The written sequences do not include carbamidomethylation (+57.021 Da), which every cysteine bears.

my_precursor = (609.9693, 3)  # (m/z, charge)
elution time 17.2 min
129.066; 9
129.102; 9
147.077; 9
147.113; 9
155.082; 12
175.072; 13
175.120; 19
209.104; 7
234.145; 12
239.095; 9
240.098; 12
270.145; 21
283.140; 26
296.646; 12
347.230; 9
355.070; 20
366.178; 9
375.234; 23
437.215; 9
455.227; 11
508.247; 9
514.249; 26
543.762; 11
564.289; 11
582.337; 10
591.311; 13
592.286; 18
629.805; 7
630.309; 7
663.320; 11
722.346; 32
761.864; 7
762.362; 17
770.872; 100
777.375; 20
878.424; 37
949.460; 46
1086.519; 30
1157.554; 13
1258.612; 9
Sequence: SSIPGQTAHATGETDTVR, 0.99
PTMs: none
Chemical formula: C74H122N24O30
Error: +5.6 ppm
Intensity explained: 77%
Bond coverage: 12 of 17
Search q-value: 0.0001
Interpreted peaks: 147.077 [a2], 155.082 [int PG], 175.072 [b2], 175.120 [y1], 209.104 [int AH], 270.145 [b3-H2O], 283.140 [int PGQ], 375.234 [y3], 455.227 [int PGQTA], 514.249 [y15 3+], 543.762 [y10 2+], 591.311 [y5], 592.286 [int PGQTAH], 629.805 [y12 2+], 630.309 [y12 2+ M+1], 722.346 [y14 2+], 761.864 [y15-H2O 2+], 762.362 [y15-NH3 2+], 770.872 [y15 2+], 777.375 [y7], 878.424 [y8], 949.460 [y9], 1086.519 [y10], 1157.554 [y11], 1258.612 [y12]

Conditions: Digested with trypsin. Precursor fragmentation: HCD.